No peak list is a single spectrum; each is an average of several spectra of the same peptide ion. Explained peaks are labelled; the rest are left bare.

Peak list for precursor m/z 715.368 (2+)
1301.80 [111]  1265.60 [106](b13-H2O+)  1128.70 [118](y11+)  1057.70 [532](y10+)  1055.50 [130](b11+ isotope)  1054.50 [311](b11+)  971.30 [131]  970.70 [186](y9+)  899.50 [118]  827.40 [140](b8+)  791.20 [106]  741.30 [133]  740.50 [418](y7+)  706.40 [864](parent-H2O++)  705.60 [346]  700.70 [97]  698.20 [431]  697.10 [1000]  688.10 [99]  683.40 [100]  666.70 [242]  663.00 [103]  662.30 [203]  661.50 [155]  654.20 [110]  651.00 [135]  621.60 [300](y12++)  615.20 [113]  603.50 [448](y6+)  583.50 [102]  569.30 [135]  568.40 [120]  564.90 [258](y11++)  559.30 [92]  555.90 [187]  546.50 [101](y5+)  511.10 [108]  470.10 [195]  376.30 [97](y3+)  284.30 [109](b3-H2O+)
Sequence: STIASTEHGGITQK
Match probability: 0.99
Alternatives: nothing close
Theoretical neutral mass: 1428.7209 Da | Matched intensity: 47% | Source protein: Translation initiation factor IF-2, mitochondrial (SPBC1271.15c, O59683) | Location: 194-207 | Species: Schizosaccharomyces pombe | Order not fixed by the main ion series: S1-T2, T6-E7, G10-I11, T12-K14

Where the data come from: The sample was prepared from Schizosaccharomyces pombe. Fragmentation mode: CID. Expect fragment mass errors of up to 0.5 m/z.